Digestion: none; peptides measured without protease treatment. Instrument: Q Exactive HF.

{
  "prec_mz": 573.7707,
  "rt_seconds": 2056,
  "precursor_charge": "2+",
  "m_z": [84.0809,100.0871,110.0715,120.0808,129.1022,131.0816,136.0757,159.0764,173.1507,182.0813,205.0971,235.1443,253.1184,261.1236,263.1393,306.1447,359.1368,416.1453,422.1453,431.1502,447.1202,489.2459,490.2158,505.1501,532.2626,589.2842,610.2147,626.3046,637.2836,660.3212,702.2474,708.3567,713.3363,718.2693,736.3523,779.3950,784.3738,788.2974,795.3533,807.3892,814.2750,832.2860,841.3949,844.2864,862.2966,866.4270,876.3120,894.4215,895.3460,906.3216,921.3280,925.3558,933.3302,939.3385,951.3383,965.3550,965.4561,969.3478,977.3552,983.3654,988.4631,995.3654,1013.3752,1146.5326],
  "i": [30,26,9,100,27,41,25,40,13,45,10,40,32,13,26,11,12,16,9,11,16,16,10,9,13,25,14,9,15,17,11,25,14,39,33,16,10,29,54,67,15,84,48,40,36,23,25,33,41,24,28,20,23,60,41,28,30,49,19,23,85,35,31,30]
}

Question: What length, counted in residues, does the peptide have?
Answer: 11 residues.

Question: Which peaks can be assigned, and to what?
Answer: y1 +Y (182.0813); y2 +A (253.1184); y4 +HV (489.2459); y5 +H (626.3046); y6 +S (713.3363); y7 +A (784.3738); y8 +G (841.3949); y9 +F (988.4631); b2 +SA (159.0764); b3 +F (306.1447); b8 (795.3533); b9 +V (894.4215); b10 +A (965.4561); a2 (131.0816); a9 (866.4270); precursor (1146.5326); immonium H (110.0715); immonium F (120.0808); immonium Y (136.0757)

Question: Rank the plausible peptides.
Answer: SAFGASHHVAY
Conf.: very strong, 99%
Other candidates: -

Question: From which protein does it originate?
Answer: Ras-related protein R-Ras (RRAS, P10301, Homo sapiens), residues 158 to 168.

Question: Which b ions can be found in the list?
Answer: b2, b3, b8, b9 and b10.

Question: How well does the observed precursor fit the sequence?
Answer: A theoretical m/z of 573.7700 puts the error at +1.3 ppm.